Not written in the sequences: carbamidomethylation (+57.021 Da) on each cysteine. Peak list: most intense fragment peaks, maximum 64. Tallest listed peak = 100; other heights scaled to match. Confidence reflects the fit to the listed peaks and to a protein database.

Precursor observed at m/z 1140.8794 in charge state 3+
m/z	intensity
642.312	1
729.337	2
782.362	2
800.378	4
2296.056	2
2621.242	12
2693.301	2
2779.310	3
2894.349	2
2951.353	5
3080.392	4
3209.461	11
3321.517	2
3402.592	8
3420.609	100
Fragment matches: [(2621.242, "y22"), (2779.310, "y24 +SA"), (2894.349, "y25 +D"), (2951.353, "y26 +G"), (3080.392, "y27 +E"), (3321.517, "y29 +LQ"), (642.312, "b6"), (729.337, "b7 +S"), (800.378, "b8 +A"), (782.362, "b8-H2O"), (3420.609, "prec")]
Assignment: VLQEGDSAPNIADLSTEENHTLYIFGWMNR - about even, 60%

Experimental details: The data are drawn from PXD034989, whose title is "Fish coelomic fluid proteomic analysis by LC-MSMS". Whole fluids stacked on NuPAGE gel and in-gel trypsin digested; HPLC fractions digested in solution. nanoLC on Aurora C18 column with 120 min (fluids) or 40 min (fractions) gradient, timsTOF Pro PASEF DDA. Cleaved with trypsin. Mass spectrometer: timsTOF Pro.